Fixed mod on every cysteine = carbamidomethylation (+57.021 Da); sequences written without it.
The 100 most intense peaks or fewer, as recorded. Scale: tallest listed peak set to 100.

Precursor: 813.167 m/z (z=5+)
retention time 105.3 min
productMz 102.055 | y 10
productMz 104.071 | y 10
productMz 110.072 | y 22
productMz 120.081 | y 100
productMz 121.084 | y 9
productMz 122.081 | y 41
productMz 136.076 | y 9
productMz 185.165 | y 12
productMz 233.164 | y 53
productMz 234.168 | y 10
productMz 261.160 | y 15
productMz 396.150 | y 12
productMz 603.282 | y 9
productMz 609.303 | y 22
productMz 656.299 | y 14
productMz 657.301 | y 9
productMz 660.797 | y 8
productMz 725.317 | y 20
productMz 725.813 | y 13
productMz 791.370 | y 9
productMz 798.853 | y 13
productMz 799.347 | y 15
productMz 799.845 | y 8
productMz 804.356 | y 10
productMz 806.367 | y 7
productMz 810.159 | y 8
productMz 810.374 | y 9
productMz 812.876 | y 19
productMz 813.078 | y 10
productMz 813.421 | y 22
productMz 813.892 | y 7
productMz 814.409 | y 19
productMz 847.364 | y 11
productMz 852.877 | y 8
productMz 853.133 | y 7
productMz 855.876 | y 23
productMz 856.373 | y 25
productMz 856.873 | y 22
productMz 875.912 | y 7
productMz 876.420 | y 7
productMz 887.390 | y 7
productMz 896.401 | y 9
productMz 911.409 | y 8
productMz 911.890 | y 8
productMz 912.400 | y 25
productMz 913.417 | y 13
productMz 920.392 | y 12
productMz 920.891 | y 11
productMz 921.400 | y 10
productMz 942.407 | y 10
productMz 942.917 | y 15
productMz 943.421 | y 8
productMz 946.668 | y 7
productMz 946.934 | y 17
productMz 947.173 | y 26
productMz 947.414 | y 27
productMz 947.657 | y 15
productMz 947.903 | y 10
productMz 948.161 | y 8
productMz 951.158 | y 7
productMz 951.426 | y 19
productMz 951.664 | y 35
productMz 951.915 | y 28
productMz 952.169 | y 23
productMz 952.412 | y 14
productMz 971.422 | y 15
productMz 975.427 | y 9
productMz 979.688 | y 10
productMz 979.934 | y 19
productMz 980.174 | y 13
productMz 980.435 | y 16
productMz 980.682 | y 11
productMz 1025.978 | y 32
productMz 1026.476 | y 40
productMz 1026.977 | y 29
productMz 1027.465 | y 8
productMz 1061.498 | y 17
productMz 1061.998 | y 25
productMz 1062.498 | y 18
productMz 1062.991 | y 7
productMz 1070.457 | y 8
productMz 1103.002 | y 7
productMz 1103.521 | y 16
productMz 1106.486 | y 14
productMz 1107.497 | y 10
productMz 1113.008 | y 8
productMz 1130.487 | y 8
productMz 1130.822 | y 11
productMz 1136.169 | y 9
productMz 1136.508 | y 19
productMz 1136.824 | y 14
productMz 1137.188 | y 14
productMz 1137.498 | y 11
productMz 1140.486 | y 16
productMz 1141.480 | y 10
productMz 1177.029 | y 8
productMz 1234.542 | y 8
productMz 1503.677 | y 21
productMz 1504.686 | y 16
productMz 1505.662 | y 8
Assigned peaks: 920.39: y16++, 1136.17: y32+++, 261.16: b2, 656.30: b5, 810.37: b7, 875.91: b15++, 1025.98: b19++, 1061.50: b20++, 1103.00: b21-H2O++, 1103.52: b21-NH3++, 233.16: a2, 396.15: int. EEH, 102.06: Imm-E, 110.07: Imm-H, 120.08: Imm-F, 121.08: Imm-F iso1, 234.17: a2 iso1, 657.30: b5 iso1, 876.42: b15++ iso1, 920.89: y16++ iso1, 921.40: y16++ iso2, 1026.48: b19++ iso1, 1026.98: b19++ iso2, 1062.00: b20++ iso1, 1062.50: b20++ iso2, 1062.99: b20++ iso3, 1136.51: y32+++ iso1
Assignment: FLEEHPGGEEVLREQAGGDATENFEDVGHSTDAREM(ox)S
Confidence: fairly confident, 90%
Formula: C168H253N49O67S | Theoretical neutral mass: 4060.7617 Da | Explained intensity: 34% | From protein: Cytochrome b5 (CYB5A, P00167) | Residues: 40-76 | Species: Homo sapiens | Observed mass: 4060.799 Da | Stretches of unproven order: F1-L2, E3-H5, P6-G7, G8-Q15, A16-D19, E22-S37

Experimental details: Organism of origin: Homo sapiens. Recorded for this sample: method: Q Exactive, LC-MS/MS. Tandem mass spectra were obtained by HCD.